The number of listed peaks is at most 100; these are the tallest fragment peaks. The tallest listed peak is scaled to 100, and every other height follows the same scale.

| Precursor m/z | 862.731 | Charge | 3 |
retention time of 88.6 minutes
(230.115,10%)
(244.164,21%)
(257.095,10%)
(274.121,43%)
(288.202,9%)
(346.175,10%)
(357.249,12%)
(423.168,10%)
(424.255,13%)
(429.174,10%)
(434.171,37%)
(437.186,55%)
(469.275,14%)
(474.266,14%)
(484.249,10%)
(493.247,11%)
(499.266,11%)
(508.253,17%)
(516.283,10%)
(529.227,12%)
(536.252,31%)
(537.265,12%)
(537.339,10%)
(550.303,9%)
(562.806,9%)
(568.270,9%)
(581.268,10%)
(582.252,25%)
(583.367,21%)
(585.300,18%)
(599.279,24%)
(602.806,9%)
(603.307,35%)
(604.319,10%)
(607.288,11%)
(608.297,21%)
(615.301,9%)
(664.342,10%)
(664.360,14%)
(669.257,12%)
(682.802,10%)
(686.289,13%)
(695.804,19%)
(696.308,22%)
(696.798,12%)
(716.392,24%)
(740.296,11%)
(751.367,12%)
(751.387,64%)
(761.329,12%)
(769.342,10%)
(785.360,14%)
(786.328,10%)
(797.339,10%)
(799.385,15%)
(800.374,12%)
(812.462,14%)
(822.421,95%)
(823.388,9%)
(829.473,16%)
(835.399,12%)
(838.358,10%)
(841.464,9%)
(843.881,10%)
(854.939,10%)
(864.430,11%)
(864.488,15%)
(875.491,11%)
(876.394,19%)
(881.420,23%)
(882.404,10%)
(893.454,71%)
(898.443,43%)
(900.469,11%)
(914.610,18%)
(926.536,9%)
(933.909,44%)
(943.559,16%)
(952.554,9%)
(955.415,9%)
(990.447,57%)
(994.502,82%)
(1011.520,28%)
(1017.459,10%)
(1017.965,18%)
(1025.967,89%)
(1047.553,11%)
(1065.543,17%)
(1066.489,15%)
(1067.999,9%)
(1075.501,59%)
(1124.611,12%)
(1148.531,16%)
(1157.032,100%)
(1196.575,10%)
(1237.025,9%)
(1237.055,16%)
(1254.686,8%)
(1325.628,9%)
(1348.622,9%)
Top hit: LC[Carbamidomethyl]YVALDFEQEMATAASTSSLEK with a sodium ion in place of a proton (+21.982 Da); the site is not settled
Estimated probability: 90%
Measured neutral mass: 2585.171 Da
Peak identities: int. AAS = 230.115, b(2)+ = 274.121, int. C[Carbamidomethyl]YV = 423.168, b(3)+ = 437.186, b(4)+ = 536.252, b(5)+ = 607.288, y(6)+ = 664.360, y(7)+ = 751.387, y(8)+ = 822.421, b(7)+ = 835.399, y(16)++ = 876.394, y(9)+ = 893.454, y(17)++ = 933.909, y(18)++ = 990.447, y(10)+ = 994.502, y(19)-NH3++ = 1017.459, y(19)-NH3++ iso1 = 1017.965, y(19)++ = 1025.967, y(11)+ = 1065.543, y(20)-H2O++ = 1066.489, y(20)++ = 1075.501, y(21)-NH3++ = 1148.531, y(21)++ = 1157.032, y(12)+ = 1196.575, y(22)++ = 1237.055, y(13)+ = 1325.628

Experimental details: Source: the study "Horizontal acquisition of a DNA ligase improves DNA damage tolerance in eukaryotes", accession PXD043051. Sampled organism(s): Adineta vaga. Conditions of this sample: material: whole animal soluble protein extract. Enzymatic digestion was performed using trypsin. MS used: timsTOF Pro.